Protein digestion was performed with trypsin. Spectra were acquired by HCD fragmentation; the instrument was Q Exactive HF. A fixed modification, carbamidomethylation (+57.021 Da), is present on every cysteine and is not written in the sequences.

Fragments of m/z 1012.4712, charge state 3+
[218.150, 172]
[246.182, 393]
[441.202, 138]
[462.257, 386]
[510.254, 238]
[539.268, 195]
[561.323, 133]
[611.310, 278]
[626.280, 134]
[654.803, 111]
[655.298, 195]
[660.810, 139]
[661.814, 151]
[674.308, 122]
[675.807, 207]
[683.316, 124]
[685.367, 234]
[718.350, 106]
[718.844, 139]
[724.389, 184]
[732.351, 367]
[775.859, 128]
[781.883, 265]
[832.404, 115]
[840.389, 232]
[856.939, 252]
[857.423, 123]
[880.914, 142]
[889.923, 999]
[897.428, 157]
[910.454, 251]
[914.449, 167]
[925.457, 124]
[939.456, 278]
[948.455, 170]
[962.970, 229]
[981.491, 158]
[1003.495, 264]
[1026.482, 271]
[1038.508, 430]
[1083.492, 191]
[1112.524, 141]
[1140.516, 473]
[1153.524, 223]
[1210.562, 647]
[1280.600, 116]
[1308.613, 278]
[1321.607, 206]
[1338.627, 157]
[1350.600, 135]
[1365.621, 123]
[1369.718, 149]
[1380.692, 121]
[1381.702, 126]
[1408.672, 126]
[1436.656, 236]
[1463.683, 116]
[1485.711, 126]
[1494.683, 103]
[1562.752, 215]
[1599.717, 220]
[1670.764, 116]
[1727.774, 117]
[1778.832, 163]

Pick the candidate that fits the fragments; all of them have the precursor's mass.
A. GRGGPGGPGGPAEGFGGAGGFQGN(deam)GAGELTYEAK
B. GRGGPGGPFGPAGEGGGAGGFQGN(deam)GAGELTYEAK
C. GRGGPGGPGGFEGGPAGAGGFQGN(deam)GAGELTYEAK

Answer: C

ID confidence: very strong
Fragment assignments: 218.15 (y2+) | 510.25 (y4+) | 611.31 (y5+) | 724.39 (y6+) | 910.45 (y8+) | 981.49 (y9+) | 1038.51 (y10+) | 1153.52 (y11+) | 1210.56 (y12+) | 1338.63 (y13+) | 1485.71 (y14+) | 1599.72 (y16+) | 1670.76 (y17+) | 1727.77 (y18+) | 948.46 (y20++) | 539.27 (b7+) | 897.43 (b11+) | 1026.48 (b12+) | 1083.49 (b13+) | 1140.52 (b14+) | 1308.61 (b16+) | 654.80 (b16++) | 1365.62 (b17+) | 683.32 (b17++) | 1436.66 (b18+) | 718.84 (b18++) | 775.86 (b20++) | 1321.61 (y13-NH3+) | 660.81 (y13-H2O++) | 939.46 (y20-H2O++) | 732.35 (b10-H2O+) | 674.31 (b17-H2O++) | 840.39 (b21-H2O++) | 1112.52 (a14+) | 1408.67 (a18+)